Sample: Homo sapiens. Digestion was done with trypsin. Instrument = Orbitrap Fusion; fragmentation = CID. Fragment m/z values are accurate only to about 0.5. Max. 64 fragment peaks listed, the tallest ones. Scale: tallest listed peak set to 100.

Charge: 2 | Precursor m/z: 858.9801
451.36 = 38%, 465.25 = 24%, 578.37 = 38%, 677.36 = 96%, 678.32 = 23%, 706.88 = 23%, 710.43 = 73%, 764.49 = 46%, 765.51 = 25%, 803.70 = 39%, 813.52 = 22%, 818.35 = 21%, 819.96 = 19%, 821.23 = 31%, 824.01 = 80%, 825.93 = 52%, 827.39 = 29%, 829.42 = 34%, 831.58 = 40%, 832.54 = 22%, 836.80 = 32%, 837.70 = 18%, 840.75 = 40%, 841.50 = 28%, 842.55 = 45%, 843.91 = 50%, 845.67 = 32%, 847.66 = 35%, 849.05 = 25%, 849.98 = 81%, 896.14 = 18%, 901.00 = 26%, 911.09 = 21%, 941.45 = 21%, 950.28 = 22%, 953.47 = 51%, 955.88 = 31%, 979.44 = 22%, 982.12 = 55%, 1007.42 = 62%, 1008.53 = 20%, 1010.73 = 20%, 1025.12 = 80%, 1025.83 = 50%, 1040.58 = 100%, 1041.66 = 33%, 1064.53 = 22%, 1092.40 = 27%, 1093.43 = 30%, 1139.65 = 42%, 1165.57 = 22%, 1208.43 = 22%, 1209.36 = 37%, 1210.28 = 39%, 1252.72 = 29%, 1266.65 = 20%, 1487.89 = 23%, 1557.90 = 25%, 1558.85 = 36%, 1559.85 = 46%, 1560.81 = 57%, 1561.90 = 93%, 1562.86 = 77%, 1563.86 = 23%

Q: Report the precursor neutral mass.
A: The neutral mass is 1715.946 Da, from (m/z − 1.00728) × 2.

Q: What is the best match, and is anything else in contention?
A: (tmtpro)-C(cam)LVSGWGTTK(tmtpro)
Reliability: 0.99

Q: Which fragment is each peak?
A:
y1 +K(tmtpro)	451.36
y4 +GTT	710.43
y6 +GW	953.47
y7 +S	1040.58
y8 +V	1139.65
y9 +L	1252.72
b1 +(tmtpro)-C(cam)	465.25
b2 +L	578.37
b3 +V	677.36
b4 +S	764.49
b6 +GW	1007.42
b7 +G	1064.53
b8 +T	1165.57
b9 +T	1266.65
p-H2O 2+	849.98
b3 isotope	678.32
b4 isotope	765.51
b6 isotope	1008.53
y7 isotope	1041.66

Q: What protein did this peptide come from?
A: Kallikrein-5 (KLK5, Q9Y337), residues 185 to 194.